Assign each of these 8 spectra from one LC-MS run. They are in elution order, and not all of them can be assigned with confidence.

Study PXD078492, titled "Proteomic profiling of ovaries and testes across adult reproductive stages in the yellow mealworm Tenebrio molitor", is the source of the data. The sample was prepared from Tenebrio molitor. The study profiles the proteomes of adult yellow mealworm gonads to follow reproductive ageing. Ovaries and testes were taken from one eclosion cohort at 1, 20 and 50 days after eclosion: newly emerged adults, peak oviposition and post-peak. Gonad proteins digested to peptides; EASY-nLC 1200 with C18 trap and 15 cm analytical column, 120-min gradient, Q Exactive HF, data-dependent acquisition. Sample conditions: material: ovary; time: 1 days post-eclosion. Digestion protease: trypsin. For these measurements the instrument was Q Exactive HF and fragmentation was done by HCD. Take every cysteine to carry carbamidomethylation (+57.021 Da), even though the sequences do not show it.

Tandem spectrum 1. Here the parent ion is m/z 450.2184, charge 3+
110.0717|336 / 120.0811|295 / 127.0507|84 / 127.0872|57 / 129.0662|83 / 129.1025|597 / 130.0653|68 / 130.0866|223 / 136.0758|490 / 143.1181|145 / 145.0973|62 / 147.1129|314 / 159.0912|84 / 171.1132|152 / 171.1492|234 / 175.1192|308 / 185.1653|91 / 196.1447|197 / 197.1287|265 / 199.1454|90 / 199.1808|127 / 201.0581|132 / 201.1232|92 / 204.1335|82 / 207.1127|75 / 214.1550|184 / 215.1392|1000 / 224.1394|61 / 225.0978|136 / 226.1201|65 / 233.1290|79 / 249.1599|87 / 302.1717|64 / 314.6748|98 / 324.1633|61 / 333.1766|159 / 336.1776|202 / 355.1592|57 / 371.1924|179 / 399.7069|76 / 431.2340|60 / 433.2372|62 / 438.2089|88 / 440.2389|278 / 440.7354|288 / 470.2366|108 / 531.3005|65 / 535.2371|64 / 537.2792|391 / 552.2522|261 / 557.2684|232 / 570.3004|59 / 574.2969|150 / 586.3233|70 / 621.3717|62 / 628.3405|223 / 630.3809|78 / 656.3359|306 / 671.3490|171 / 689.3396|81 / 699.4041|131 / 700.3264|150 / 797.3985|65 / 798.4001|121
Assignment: HSVNNPYSQFR (prob. 0.98)
Molecular formula: C59H85N19O18 | Intensity explained: 23% | Order not fixed by the main ion series: H1-S2, P6-Y7, S8-F10
Interpreted peaks: [(175.1192, "y1"), (537.2792, "y4"), (797.3985, "y6"), (225.0978, "b2"), (324.1633, "b3"), (438.2089, "b4"), (552.2522, "b5"), (110.0717, "immonium H"), (120.0811, "immonium F"), (136.0758, "immonium Y")]

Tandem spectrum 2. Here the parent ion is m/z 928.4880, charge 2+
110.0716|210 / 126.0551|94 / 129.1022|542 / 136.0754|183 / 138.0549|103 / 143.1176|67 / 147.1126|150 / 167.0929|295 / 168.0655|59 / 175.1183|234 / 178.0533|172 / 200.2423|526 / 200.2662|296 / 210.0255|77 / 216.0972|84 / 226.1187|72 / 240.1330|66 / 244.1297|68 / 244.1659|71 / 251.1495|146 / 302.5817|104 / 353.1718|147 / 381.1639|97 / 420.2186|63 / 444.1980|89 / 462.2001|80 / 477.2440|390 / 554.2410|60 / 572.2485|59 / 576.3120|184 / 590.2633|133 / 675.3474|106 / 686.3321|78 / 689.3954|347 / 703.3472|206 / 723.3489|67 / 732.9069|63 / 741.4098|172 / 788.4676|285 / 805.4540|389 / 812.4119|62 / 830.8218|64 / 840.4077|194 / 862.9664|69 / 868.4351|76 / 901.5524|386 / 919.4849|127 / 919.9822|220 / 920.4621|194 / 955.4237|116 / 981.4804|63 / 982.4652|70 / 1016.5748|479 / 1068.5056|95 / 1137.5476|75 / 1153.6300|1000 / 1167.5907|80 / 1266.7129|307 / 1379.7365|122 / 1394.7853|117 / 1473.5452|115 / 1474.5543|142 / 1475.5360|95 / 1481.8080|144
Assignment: MDKSQIHDIVLVGGSTR (prob. 0.99)
Molecular formula: C78H134N24O26S | Intensity explained: 62% | Order not fixed by the main ion series: G14-T16
Interpreted peaks: [(175.1183, "y1"), (420.2186, "y4"), (477.2440, "y5"), (576.3120, "y6"), (689.3954, "y7"), (788.4676, "y8"), (901.5524, "y9"), (1016.5748, "y10"), (1153.6300, "y11"), (1266.7129, "y12"), (1394.7853, "y13"), (1481.8080, "y14"), (741.4098, "y14++"), (805.4540, "y15++"), (862.9664, "y16++"), (462.2001, "b4"), (590.2633, "b5"), (703.3472, "b6"), (840.4077, "b7"), (955.4237, "b8"), (1068.5056, "b9"), (1167.5907, "b10"), (1379.7365, "b12"), (732.9069, "y14-NH3++"), (444.1980, "b4-H2O"), (572.2485, "b5-H2O"), (675.3474, "a6"), (812.4119, "a7"), (919.4849, "prec-H2O++"), (919.9822, "prec-NH3++"), (216.0972, "int. SQ"), (244.1297, "int. DK"), (251.1495, "int. IH"), (110.0716, "immonium H")]

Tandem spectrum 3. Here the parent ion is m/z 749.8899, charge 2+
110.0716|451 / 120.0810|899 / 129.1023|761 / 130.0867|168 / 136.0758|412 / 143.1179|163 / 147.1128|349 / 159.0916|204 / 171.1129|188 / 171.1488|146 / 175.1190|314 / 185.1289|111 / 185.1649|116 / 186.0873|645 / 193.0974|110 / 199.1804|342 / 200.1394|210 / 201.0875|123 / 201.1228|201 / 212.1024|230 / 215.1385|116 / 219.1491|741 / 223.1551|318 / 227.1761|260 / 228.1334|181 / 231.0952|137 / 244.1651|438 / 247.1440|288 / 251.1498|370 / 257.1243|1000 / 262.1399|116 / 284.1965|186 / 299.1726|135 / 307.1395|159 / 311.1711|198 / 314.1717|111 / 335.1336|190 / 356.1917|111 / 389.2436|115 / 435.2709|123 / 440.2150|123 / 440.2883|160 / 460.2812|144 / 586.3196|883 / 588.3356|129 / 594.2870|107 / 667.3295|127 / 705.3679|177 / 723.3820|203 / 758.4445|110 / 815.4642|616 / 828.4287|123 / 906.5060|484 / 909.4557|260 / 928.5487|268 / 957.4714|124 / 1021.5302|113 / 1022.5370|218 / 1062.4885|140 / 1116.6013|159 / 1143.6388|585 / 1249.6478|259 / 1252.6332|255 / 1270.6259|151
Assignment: FVTEIWHPNIDK (prob. 0.99)
Molecular formula: C71H103N17O19 | Intensity explained: 35% | Order not fixed by the main ion series: F1-V2, T3-E4, P8-I10
Interpreted peaks: [(147.1128, "y1"), (262.1399, "y2"), (586.3196, "y5"), (723.3820, "y6"), (909.4557, "y7"), (1022.5370, "y8"), (1252.6332, "y10"), (247.1440, "b2"), (129.1023, "y1-H2O"), (130.0867, "y1-NH3"), (705.3679, "y6-H2O"), (219.1491, "a2"), (440.2150, "int. PNID"), (110.0716, "immonium H"), (120.0810, "immonium F"), (159.0916, "immonium W")]
Likely also present: HLLDDPSYVATLR, charge 2, m/z 750.40; its peaks: y1 175.1190, b2 251.1498, b5 594.2870, y8 906.5060, y9 1021.5302, y11 1249.6478

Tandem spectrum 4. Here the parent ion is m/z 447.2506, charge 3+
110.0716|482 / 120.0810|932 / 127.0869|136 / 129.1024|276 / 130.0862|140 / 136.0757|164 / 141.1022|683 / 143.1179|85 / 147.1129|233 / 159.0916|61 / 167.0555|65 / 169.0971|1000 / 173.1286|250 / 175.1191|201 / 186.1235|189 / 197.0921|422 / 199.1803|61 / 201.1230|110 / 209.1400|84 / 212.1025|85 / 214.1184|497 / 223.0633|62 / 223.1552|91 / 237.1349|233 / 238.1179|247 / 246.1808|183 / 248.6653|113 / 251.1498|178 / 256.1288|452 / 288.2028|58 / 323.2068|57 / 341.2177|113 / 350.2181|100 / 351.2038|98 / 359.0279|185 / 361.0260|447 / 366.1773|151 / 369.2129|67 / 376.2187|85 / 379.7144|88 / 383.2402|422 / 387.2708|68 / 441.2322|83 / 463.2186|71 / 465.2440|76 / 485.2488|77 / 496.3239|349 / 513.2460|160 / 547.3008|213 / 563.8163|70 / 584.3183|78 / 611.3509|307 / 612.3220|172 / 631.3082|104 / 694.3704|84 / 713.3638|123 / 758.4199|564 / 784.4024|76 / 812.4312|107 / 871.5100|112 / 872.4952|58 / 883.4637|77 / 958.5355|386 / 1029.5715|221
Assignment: VNPASIFDIHVK (prob. 0.99)
Molecular formula: C62H98N16O17 | Intensity explained: 78% | Order not fixed by the main ion series: V1-N2
Interpreted peaks: [(147.1129, "y1"), (246.1808, "y2"), (383.2402, "y3"), (496.3239, "y4"), (248.6653, "y4++"), (611.3509, "y5"), (758.4199, "y6"), (379.7144, "y6++"), (871.5100, "y7"), (958.5355, "y8"), (1029.5715, "y9"), (563.8163, "y10++"), (214.1184, "b2"), (129.1024, "y1-H2O"), (130.0862, "y1-NH3"), (612.3220, "y11-NH3++"), (197.0921, "b2-NH3"), (186.1235, "a2"), (141.1022, "int. PA-CO"), (169.0971, "int. PA"), (173.1286, "int. SI-CO"), (201.1230, "int. SI"), (209.1400, "int. HV-CO"), (212.1025, "int. NP"), (223.1552, "int. IH-CO"), (237.1349, "int. HV"), (238.1179, "int. PAS-H2O"), (251.1498, "int. IH"), (256.1288, "int. PAS"), (350.2181, "int. IHV"), (366.1773, "int. DIH"), (369.2129, "int. PASI"), (463.2186, "int. SIFD"), (465.2440, "int. DIHV"), (513.2460, "int. FDIH"), (631.3082, "int. PASIFD"), (110.0716, "immonium H"), (120.0810, "immonium F")]

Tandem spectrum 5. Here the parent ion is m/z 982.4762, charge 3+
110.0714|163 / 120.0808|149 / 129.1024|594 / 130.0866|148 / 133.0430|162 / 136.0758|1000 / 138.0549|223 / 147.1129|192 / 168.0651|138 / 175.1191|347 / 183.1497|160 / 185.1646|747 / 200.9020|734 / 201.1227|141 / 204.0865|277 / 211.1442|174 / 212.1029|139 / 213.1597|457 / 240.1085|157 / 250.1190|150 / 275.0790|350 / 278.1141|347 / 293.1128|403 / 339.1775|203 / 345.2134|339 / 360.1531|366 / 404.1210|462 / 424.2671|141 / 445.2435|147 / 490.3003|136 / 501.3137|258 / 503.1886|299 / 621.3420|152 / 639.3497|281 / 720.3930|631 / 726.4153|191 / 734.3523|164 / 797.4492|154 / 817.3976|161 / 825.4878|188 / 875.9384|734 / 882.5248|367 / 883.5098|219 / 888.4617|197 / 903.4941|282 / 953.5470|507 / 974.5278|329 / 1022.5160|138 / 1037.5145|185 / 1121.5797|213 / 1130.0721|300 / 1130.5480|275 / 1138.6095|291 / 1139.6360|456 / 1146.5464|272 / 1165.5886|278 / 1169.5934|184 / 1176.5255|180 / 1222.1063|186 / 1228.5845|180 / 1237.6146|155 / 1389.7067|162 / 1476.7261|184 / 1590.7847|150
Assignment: CNEVIAWLDANQLAEKEEYEHKQK (prob. 0.60)
Interpreted peaks: [(147.1129, "y1"), (1222.1063, "y20++"), (275.0790, "b2"), (404.1210, "b3"), (503.1886, "b4"), (129.1024, "y1-H2O"), (130.0866, "y1-NH3"), (133.0430, "a1"), (110.0714, "immonium H"), (136.0758, "immonium Y")]

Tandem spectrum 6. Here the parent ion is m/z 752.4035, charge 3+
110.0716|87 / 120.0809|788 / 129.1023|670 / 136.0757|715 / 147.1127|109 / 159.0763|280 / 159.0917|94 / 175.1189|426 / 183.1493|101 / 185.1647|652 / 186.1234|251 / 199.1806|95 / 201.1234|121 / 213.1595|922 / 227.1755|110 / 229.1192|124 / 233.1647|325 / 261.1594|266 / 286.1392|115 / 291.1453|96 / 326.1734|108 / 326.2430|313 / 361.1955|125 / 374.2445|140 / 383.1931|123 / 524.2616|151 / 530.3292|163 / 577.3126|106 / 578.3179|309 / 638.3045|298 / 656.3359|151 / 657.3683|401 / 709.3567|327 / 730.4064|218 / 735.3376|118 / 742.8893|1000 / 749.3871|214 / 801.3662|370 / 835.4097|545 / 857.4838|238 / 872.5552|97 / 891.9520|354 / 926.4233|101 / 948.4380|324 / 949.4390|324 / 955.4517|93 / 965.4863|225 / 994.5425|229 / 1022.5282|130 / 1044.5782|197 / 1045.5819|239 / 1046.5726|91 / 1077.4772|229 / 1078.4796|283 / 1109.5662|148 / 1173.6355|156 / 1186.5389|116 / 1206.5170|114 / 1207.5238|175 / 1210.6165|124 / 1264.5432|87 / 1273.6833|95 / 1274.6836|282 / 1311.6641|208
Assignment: VLLFLGDSVTTDHISPAGSIGR (prob. 0.99)
Molecular formula: C100H163N27O32 | Intensity explained: 39% | Order not fixed by the main ion series: V1-L2, G6-D7, S8-V9, I14-S15, P16-G21
Interpreted peaks: [(175.1189, "y1"), (657.3683, "y7"), (857.4838, "y9"), (994.5425, "y10"), (1109.5662, "y11"), (1210.6165, "y12"), (1311.6641, "y13"), (656.3359, "y13++"), (749.3871, "y15++"), (835.4097, "y17++"), (891.9520, "y18++"), (965.4863, "y19++"), (213.1595, "b2"), (326.2430, "b3"), (185.1647, "a2"), (286.1392, "int. LGD"), (374.2445, "int. LLF"), (110.0716, "immonium H"), (120.0809, "immonium F")]

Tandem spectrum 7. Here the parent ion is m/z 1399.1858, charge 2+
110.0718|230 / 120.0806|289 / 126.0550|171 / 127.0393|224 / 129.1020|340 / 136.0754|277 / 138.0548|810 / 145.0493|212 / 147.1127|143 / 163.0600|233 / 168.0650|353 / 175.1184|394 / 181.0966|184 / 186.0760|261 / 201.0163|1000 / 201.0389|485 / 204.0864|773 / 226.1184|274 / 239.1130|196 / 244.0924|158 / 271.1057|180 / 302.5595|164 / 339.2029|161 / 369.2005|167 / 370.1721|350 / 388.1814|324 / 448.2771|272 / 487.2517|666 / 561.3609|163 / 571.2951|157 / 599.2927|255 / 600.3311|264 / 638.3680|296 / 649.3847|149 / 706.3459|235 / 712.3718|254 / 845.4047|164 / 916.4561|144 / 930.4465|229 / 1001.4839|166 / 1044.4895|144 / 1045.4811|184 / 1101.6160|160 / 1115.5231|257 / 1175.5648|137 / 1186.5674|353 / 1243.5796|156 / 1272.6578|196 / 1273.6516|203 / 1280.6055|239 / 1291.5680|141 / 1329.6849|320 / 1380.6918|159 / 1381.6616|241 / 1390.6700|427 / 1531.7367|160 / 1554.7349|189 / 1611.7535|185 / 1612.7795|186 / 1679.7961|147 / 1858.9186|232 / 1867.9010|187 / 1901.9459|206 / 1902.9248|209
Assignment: HTGFGVLSMANAGPDTNGSQFFITTVK (prob. 0.90)
Molecular formula: C124H189N33O39S | Intensity explained: 28% | Order not fixed by the main ion series: H1-T2, G3-V6, S8-M9, P14-F21, T24-V26
Interpreted peaks: [(147.1127, "y1"), (448.2771, "y4"), (561.3609, "y5"), (1867.9010, "y18"), (239.1130, "b2"), (599.2927, "b6"), (712.3718, "b7"), (930.4465, "b9"), (1001.4839, "b10"), (1115.5231, "b11"), (1186.5674, "b12"), (1243.5796, "b13"), (1045.4811, "b21++"), (1175.5648, "b23++"), (129.1020, "y1-H2O"), (571.2951, "a6"), (1390.6700, "prec-NH3++"), (226.1184, "int. AGP"), (110.0718, "immonium H"), (120.0806, "immonium F")]

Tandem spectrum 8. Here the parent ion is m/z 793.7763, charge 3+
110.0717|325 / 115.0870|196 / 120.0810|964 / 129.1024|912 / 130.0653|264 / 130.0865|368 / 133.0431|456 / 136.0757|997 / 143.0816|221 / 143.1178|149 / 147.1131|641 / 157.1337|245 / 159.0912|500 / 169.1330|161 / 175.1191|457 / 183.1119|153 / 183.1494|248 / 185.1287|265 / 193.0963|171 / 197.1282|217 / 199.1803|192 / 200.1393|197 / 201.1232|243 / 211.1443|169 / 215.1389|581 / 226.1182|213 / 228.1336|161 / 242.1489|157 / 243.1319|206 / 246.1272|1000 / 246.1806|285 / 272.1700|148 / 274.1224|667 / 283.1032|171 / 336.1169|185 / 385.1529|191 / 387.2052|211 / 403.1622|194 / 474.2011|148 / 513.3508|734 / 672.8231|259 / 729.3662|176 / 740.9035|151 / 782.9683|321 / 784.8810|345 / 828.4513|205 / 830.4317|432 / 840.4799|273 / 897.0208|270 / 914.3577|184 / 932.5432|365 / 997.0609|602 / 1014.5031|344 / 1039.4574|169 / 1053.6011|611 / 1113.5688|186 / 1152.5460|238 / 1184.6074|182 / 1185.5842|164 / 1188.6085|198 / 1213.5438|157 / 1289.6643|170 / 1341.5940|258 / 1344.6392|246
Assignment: CLIEALDAILSPTRPTDKPLR (prob. 0.90)
Molecular formula: C104H179N29O32S | Intensity explained: 29% | Order not fixed by the main ion series: C1-L2, A8-D17, K18-L20
Interpreted peaks: [(175.1191, "y1"), (513.3508, "y4"), (782.9683, "y14++"), (840.4799, "y15++"), (897.0208, "y16++"), (932.5432, "y17++"), (997.0609, "y18++"), (1053.6011, "y19++"), (274.1224, "b2"), (387.2052, "b3"), (133.0431, "a1"), (246.1272, "a2")]